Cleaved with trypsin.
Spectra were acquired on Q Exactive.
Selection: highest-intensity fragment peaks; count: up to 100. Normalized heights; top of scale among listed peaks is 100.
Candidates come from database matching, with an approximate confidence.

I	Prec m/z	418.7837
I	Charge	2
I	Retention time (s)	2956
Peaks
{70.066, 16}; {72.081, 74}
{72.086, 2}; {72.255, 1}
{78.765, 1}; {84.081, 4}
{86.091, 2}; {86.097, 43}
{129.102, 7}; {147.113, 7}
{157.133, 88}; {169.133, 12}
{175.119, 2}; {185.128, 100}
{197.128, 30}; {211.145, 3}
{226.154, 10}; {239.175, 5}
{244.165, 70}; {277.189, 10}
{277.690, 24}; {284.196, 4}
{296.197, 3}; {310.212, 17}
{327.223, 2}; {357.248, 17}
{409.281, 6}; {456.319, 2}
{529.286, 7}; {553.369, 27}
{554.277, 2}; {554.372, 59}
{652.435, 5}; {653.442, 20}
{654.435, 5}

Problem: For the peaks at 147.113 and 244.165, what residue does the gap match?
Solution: The residue mass of proline (P) is 97.053, which matches the gap of 97.052.

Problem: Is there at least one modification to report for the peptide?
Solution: No modification to report.

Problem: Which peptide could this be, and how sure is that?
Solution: ALVPVLPK - 99%

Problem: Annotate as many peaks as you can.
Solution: 70.066 [imm(P)], 72.081 [imm(V)], 84.081 [imm(K-NH3)], 86.097 [imm(L/I)], 129.102 [y1-H2O], 147.113 [y1], 157.133 [a2], 169.133 [int VP-CO], 185.128 [b2], 197.128 [int VP], 211.145 [int LP], 226.154 [y2-H2O], 244.165 [y2], 277.189 [y5^2+], 284.196 [b3], 296.197 [int VPV], 310.212 [int LVP], 357.248 [y3], 409.281 [int LVPV], 456.319 [y4], 553.369 [y5], 652.435 [y6]

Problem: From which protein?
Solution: Polyribonucleotide nucleotidyltransferase (pnp, A0A9R0UBP2), residues 441 to 448.

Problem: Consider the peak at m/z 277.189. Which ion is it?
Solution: The ion observed at m/z 277.189 is y5^2+. It represents the last 5 residues (PVLPK), charge 2+.